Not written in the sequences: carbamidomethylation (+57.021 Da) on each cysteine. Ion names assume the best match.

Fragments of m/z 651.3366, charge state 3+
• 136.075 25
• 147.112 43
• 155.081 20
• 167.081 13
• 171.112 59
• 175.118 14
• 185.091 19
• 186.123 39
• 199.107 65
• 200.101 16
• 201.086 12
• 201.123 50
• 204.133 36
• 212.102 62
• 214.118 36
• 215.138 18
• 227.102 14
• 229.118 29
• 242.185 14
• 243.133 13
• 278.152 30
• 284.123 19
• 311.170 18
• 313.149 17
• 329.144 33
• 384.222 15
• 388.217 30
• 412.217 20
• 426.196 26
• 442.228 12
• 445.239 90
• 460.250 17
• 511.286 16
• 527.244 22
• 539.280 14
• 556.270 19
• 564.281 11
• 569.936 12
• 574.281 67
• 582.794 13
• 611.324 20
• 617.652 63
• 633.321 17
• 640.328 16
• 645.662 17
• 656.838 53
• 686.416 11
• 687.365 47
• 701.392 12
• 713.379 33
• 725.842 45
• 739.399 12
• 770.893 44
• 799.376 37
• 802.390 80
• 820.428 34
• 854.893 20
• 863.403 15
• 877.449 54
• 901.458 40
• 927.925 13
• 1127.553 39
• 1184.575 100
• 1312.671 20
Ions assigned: 147.11 y1 | 155.08 int(GP) | 167.08 int(PS-18) | 171.11 a2 | 185.09 int(PS) | 186.12 y2-18 | 199.11 b2 | 201.12 int(DI-28) | 204.13 y2 | 212.10 int(PN) | 214.12 y5-18^2 | 215.14 int(IE-28) | 227.10 int(PE) | 229.12 int(DI) | 242.19 int(IK) | 243.13 int(IE) | 284.12 int(GPE) | 311.17 int(PNV) | 313.15 b3 | 329.14 int(NVD) | 384.22 a4 | 388.22 y4 | 412.22 b4 | 426.20 int(PNVD) | 442.23 y9-18^2 | 445.24 y5 | 527.24 b5 | 539.28 int(PNVDI) | 556.27 y6-18 | 564.28 y11^2 | 574.28 y6 | 617.65 y18^3 | 633.32 b12^2 | 640.33 b6 | 645.66 p-17^3 | 656.84 y13^2 | 687.37 y7 | 713.38 y14^2 | 770.89 y15^2 | 802.39 y8 | 820.43 y16^2 | 877.45 y17^2 | 901.46 y9 | 1127.55 y11 | 1184.58 y12 | 1312.67 y13
Candidates, best first:
1. TPNVDIKGPEVDIEGPSGK [99%]
PTMs: none
Chemical formula: C84H138N22O31
Share of listed intensity explained: 82%
Cleavages seen: 16 of 18
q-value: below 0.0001
Taxon: Sparus aurata

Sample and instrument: The biological source of the sample is Sparus aurata. Conditions of this sample: material: skin mucus; treatment: hypoxia. The proteins were cleaved with trypsin. Instrument used: Q Exactive.